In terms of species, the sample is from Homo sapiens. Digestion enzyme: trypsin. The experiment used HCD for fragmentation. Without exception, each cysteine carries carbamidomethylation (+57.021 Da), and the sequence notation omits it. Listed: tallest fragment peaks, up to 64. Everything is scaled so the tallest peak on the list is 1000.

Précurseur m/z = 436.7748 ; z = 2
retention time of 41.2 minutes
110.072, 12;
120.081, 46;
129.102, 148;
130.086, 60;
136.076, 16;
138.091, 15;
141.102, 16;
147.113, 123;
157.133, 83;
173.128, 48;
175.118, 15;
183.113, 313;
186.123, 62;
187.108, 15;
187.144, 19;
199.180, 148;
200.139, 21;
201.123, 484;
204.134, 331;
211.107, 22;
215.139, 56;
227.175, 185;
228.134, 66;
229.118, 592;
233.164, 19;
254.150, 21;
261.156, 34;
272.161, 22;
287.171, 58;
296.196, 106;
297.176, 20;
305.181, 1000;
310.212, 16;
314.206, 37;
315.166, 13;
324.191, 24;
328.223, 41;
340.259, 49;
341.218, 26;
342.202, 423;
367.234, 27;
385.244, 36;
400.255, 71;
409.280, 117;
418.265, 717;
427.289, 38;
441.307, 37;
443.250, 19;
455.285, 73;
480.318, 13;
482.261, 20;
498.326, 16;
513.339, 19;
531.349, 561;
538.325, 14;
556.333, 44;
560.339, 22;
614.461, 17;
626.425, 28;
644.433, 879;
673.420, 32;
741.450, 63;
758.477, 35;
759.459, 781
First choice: LN[Deamidated]LLITGK, 0.99
PTMs: deamidation on N2 | Molecular formula: C40H73N9O12 | Theoretical neutral mass: 871.5379 Da | Bond coverage: 7 of 7 | Order taken from the database: none
Assigned peaks:
ion	m/z
y1-H2O	129.102
y1-NH3	130.086
y1	147.113
y2-H2O	186.123
y2-NH3	187.108
int IT-CO	187.144
int LL-CO	199.180
a2	201.123
y2	204.134
b2-H2O	211.107
int IT	215.139
int LL	227.175
b2	229.118
int ITG-H2O	254.150
int ITG	272.161
y3-H2O	287.171
y3	305.181
int LIT-H2O	310.212
a3	314.206
b3-H2O	324.191
int LIT	328.223
int LLI	340.259
b3	342.202
int LITG	385.244
y4-H2O	400.255
y4	418.265
a4	427.289
int LLIT	441.307
b4	455.285
y5-H2O	513.339
y5	531.349
y6-H2O	626.425
y6	644.433
y7-H2O	741.450
y7	759.459